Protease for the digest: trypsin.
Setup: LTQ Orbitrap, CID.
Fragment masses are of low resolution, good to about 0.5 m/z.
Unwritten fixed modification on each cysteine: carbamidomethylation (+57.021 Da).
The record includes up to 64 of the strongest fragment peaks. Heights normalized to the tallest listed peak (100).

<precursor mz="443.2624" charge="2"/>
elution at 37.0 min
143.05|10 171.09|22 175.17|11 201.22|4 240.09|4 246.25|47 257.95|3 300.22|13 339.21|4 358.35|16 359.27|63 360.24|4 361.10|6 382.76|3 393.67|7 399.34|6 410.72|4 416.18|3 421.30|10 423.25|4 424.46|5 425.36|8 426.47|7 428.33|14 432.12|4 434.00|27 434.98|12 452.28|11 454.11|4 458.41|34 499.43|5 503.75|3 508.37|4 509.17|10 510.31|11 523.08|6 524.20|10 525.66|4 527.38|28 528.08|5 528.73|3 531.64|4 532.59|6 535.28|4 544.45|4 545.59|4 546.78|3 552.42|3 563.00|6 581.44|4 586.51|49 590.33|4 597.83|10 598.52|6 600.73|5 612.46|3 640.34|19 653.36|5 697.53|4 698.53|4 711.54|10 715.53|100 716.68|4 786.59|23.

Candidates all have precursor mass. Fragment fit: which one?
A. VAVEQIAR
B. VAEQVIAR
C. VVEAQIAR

Chosen: B (VAEQVIAR).

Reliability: 99%
Labelled peaks:
171.09  b2+
175.17  y1+
246.25  y2+
300.22  b3+
358.35  y6++
359.27  y3+
360.24  y3+ isotope
428.33  b4+
458.41  y4+
510.31  b5-NH3+
527.38  b5+
586.51  y5+
612.46  a6+
640.34  b6+
697.53  y6-H2O+
711.54  b7+
715.53  y6+
716.68  y6+ isotope
786.59  y7+